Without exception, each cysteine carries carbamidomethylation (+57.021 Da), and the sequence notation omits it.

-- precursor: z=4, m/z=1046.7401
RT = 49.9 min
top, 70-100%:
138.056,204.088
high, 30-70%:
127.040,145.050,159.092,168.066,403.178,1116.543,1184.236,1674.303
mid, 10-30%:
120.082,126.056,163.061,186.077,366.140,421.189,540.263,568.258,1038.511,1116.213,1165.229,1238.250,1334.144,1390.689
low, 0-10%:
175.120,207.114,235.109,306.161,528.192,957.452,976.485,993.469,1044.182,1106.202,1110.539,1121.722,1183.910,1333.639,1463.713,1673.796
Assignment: no peptide assigned

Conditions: The biological material was derived from Homo sapiens. Peptides were generated by digestion with trypsin. Setup: Q Exactive, HCD.